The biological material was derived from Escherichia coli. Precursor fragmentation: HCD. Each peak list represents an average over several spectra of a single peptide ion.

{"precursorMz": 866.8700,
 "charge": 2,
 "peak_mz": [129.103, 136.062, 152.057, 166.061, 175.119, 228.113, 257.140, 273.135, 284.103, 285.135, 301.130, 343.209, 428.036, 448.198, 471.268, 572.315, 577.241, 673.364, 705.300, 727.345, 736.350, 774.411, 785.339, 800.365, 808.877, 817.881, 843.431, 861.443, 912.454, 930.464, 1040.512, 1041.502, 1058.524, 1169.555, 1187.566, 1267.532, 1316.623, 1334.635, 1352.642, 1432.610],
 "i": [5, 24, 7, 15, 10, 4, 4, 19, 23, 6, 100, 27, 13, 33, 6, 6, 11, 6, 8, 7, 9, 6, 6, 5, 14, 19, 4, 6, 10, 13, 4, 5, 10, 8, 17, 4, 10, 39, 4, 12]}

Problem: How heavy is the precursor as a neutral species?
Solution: 1731.725 Da, obtained as 2 × (m/z − 1.00728).

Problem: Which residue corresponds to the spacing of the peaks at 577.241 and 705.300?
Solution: Observed 128.059, residue mass 128.059, matched to glutamine (Q).

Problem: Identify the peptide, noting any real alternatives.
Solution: YHFEQS[Phospho]STTTQPAR 0.90; or YHFEQSS[Phospho]TTTQPAR 0.10
The peaks do not settle the modification site.

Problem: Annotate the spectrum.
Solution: 175.119 is y1; 257.140 is int HF-CO; 273.135 is a2; 285.135 is int HF; 301.130 is b2; 343.209 is y3; 448.198 is b3; 471.268 is y4; 572.315 is y5; 577.241 is b4; 673.364 is y6; 705.300 is b5; 736.350 is y13-H3PO4^2+; 774.411 is y7; 785.339 is y13^2+; 817.881 is precursor-H3PO4^2+; 843.431 is y8-H2O; 861.443 is y8; 930.464 is y9-H3PO4; 1058.524 is y10-H3PO4; 1187.566 is y11-H3PO4; 1267.532 is y11-H2O; 1334.635 is y12-H3PO4; 1432.610 is y12

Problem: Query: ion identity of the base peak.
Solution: Identity of m/z 301.130: b2 - the first 2 residues (YH), charge 1+.

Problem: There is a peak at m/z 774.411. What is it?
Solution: Ion: y7. m/z: 774.411. Corresponds to the last 7 residues (TTTQPAR), charge 1+.

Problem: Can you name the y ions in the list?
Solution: y1, y3, y4, y5, y6, y7, y8, y12 and y13.